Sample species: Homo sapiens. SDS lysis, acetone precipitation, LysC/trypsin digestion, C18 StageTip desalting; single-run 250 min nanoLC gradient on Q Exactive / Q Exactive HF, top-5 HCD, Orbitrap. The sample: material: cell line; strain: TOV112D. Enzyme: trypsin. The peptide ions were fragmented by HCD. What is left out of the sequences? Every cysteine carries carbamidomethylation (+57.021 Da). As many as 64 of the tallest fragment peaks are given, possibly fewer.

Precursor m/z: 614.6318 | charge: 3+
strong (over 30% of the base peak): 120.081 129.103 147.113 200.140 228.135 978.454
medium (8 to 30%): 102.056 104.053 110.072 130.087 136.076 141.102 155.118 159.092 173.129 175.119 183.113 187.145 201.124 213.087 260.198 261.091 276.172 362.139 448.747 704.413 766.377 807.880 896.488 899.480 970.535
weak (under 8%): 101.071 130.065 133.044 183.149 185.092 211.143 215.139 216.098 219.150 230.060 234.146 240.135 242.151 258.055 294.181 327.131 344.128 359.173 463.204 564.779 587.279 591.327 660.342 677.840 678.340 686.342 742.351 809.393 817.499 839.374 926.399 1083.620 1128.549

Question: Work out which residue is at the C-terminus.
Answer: Lysine (K)

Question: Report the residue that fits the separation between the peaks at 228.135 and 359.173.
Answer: Gap 131.038: methionine (M), residue mass 131.040.

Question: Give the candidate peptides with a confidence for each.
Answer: {"NIMETFKPDPNSSSFK": 0.99}

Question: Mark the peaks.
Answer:
mz,ion
147.11,y1
294.18,y2
766.38,y7
978.45,y9
677.84,y12^2
742.35,y13^2
807.88,y14^2
228.14,b2
359.17,b3
587.28,b10^2
129.10,y1-18
130.09,y1-17
276.17,y2-18
839.37,b15-18^2
200.14,a2
185.09,PD-28 internal
213.09,PD internal
261.09,ME internal
327.13,DPN internal
344.13,MET-18 internal
362.14,MET internal
102.06,imm. E
104.05,imm. M
120.08,imm. F
678.34,y12^2 13C

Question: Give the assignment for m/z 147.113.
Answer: That's y1 at m/z 147.113, in other words the last residue (K), charge 1+.

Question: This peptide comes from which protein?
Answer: TNF receptor-associated factor 5 (TRAF5, O00463), residues 494 to 509.

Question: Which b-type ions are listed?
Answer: b2, b3 and b10.